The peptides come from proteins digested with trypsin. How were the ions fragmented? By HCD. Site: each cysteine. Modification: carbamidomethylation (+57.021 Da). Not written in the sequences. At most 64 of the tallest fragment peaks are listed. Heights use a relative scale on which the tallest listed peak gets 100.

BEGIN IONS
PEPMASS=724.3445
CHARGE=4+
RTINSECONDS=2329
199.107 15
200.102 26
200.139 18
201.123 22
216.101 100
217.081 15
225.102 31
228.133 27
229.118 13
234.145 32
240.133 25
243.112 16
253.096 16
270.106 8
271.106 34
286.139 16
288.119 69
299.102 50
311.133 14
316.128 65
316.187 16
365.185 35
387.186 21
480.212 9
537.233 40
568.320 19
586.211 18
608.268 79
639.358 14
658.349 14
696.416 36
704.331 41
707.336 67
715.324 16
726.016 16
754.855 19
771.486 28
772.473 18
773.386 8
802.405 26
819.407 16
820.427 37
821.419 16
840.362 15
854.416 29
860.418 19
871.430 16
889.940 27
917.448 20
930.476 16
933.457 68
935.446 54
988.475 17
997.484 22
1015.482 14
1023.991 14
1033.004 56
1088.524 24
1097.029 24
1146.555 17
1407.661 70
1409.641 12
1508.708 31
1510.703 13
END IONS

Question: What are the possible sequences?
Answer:
  WETGEVQAQSAAKTPSCKDIVAGDMSK, 99%

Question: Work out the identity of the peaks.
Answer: 234.145 y2; 365.185 y3; 480.212 y4; 537.233 y5; 608.268 y6; 707.336 y7; 820.427 y8; 935.446 y9; 1407.661 y13; 704.331 y13 2+; 1508.708 y14; 754.855 y14 2+; 854.416 y16 2+; 889.940 y17 2+; 933.457 y18 2+; 997.484 y19 2+; 1033.004 y20 2+; 1097.029 y21 2+; 1146.555 y22 2+; 860.418 y25 3+; 316.128 b2; 802.405 y8-H2O; 917.448 y9-H2O; 988.475 y19-H2O 2+; 1023.991 y20-H2O 2+; 1088.524 y21-NH3 2+; 199.107 int TP; 200.102 int QA; 200.139 int AK; 201.123 int EV-CO; 228.133 int VQ; 229.118 int EV; 270.106 int ETG-H2O; 286.139 int GEV; 288.119 int ETG; 387.186 int TGEV

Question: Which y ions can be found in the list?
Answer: y2, y3, y4, y5, y6, y7, y8, y9, y13, y14, y16, y17, y18, y19, y20, y21, y22 and y25.